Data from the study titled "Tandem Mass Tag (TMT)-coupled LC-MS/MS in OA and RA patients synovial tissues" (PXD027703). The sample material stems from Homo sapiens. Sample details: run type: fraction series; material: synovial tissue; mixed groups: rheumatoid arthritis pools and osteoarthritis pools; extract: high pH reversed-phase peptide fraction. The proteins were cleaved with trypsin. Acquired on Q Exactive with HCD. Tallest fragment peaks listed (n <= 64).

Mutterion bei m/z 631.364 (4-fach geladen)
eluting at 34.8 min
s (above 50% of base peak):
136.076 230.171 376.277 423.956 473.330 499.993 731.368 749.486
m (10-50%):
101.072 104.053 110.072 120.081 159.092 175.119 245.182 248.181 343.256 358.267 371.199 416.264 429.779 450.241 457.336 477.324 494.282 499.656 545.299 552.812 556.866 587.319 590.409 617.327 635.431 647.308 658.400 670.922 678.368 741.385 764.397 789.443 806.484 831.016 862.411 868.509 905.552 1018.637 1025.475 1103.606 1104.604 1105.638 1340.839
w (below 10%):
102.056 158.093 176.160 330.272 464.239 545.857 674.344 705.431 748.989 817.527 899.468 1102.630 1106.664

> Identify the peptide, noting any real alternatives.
{"(+229.16)-K(+229.16)K(+229.16)PLDIDYMGEEQLR": 0.99}

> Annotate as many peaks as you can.
175.119,y1
416.264,y3
674.344,y5
731.368,y6
862.411,y7
1025.475,y8
635.431,b5^2
423.956,b5^3
749.486,b7^2
499.993,b7^3
831.016,b8^2
158.093,y1-NH3
101.072,immonium Q
102.056,immonium E
104.053,immonium M
136.076,immonium Y
230.171,intact tag